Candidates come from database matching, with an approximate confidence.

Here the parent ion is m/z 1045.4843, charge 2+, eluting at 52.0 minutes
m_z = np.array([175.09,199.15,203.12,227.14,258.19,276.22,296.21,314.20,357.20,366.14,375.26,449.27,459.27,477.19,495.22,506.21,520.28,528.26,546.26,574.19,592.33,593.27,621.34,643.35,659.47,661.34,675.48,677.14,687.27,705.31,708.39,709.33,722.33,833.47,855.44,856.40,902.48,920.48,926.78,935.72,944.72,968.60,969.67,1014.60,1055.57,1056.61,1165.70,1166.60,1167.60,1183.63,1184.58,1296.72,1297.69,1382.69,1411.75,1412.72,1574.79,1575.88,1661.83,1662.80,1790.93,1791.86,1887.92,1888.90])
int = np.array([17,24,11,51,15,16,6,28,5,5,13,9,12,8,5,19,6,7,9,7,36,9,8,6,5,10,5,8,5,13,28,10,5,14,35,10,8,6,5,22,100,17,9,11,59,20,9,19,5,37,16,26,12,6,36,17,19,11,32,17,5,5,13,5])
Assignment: TTPESYDLQSLFSDMVEK, probability 99%
Modifications: none | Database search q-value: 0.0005 | From protein: UDP-N-acetylmuramoyl-L-alanyl-D-glutamate--2,6-diaminopimelate ligase (murE, B8I6G9) | Protein's organism: Ruminiclostridium cellulolyticum | Precursor neutral mass: 2088.954 Da | Order not fixed by the main ion series: E17-K18
Fragment ions: y2 +EK = 276.22; y3 +V = 375.26; y4 +M = 506.21; y5 +D = 621.34; y6 +S = 708.39; y7 +F = 855.44; y8 +L = 968.60; y9 +S = 1055.57; y9^2 = 528.26; y10 +Q = 1183.63; y10^2 = 592.33; y11 +L = 1296.72; y12 +D = 1411.75; y13 +Y = 1574.79; y14 +S = 1661.83; y15 +E = 1790.93; y16 +P = 1887.92; y16^2 = 944.72; b2 +TT = 203.12; b12 = 1382.69; y2-H2O = 258.19; y3-H2O = 357.20; y10-H2O = 1165.70; y10-NH3 = 1166.60; y16-H2O^2 = 935.72; b6-H2O = 661.34; a2 = 175.09; y6 iso1 = 709.33; y7 iso1 = 856.40; y8 iso1 = 969.67; y9 iso1 = 1056.61; y10-NH3 iso1 = 1167.60; y10 iso1 = 1184.58; y11 iso1 = 1297.69; y12 iso1 = 1412.72; y13 iso1 = 1575.88; y14 iso1 = 1662.80; y15 iso1 = 1791.86; y16 iso1 = 1888.90

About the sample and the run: Experimental condition: organism: Ruminiclostridium cellulolyticum + Desulfovibrio vulgaris + Methanospirillum hungatei + Methanosaeta concilii; strain: H10 + Hildenborough + JF-1 + GP6; material: cells (quad-culture cell pellet); medium: modified VM medium with 10 g/L cellulose. Digestion was done with trypsin. The instrument was LTQ Orbitrap Elite, and the fragmentation method was HCD. MS2 resolution: low (0.5 m/z tolerance).